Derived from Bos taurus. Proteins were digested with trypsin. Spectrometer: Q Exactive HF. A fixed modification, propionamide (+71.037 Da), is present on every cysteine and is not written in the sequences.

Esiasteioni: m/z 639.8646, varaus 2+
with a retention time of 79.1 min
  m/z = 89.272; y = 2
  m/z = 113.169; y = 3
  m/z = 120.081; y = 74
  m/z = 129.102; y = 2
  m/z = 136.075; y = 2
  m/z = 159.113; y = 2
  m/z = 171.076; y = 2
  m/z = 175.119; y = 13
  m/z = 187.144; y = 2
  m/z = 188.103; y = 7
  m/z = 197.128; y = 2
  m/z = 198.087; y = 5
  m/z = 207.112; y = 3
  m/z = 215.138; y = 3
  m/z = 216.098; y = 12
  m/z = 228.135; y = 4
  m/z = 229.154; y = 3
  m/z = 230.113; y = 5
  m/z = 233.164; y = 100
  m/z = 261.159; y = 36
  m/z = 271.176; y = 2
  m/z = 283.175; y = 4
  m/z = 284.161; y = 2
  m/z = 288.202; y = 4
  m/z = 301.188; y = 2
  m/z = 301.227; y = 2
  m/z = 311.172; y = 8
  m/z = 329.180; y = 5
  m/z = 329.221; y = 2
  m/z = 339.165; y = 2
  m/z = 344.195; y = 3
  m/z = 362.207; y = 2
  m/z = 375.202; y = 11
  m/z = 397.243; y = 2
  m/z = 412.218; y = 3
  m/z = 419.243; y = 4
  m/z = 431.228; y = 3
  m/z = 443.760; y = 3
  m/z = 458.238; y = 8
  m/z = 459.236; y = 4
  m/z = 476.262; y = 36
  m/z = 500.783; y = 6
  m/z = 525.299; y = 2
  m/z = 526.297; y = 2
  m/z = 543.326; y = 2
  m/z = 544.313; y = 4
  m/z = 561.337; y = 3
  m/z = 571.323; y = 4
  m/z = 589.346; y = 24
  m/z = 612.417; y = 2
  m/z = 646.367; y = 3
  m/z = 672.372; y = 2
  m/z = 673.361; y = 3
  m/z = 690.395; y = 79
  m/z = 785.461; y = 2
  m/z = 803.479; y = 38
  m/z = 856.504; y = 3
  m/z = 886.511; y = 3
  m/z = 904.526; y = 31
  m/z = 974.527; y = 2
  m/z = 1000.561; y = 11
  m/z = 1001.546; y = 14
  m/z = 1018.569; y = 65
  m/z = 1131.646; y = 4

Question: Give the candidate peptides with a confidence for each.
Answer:
#1 FLNTLTLGMIR (99%)

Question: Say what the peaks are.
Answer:
  120.081 immonium F
  175.119 y1
  187.144 internal TL-CO
  188.103 internal NT-CO
  197.128 internal TL-H2O
  198.087 internal NT-H2O
  215.138 internal TL
  216.098 internal NT
  228.135 internal LN
  233.164 a2
  261.159 b2
  271.176 y2-NH3
  288.202 y2
  311.172 internal LNT-H2O
  329.180 internal LNT
  375.202 b3
  419.243 y3
  443.760 y8-H2O 2+
  458.238 b4-H2O
  459.236 y4-NH3
  476.262 y4
  500.783 y9-H2O 2+
  571.323 b5-H2O
  589.346 y5
  672.372 b6-H2O
  785.461 b7-H2O
  886.511 y8-H2O
  904.526 y8
  1000.561 y9-H2O
  1001.546 y9-NH3
  1018.569 y9
  1131.646 y10

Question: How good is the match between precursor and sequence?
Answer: Theoretical m/z = 639.8656, thus error = -1.5 ppm.

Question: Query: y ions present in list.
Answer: y1, y2, y3, y4, y5, y8, y9 and y10.

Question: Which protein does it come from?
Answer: 3-hydroxyisobutyryl-CoA hydrolase, mitochondrial (HIBCH, Q2HJ73), residues 56 to 66.